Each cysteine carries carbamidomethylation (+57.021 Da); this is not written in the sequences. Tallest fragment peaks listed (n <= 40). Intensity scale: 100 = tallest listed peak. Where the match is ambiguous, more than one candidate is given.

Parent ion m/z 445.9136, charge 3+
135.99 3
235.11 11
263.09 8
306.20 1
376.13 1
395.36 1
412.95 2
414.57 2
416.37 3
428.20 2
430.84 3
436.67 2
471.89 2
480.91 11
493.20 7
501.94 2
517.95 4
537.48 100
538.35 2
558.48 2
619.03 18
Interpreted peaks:
416.37 → y7++
480.91 → y8++
537.48 → y9++
619.03 → y10++
263.09 → b2
235.11 → a2
135.99 → imm. Y
Peptide matches:
1. VYLENSDLVKR (very likely, 90%)
Elemental formula: C59H98N16O19
Calculated monoisotopic mass: 1334.7194 Da
Error: -0.3 ppm
Backbone bonds with an ion: 4 of 10
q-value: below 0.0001
Protein match: Urease accessory protein UreE (ureE, A6QJD1)
Taxon: Staphylococcus aureus
Neutral mass: 1334.719 Da

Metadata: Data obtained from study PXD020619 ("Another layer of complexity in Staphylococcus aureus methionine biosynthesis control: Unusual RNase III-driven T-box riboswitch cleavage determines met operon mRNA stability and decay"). The sample is from Staphylococcus aureus subsp. aureus str. Newman. enzyme=trypsin. MS/MS fragmentation: CID. MS2 resolution: low (0.5 m/z tolerance).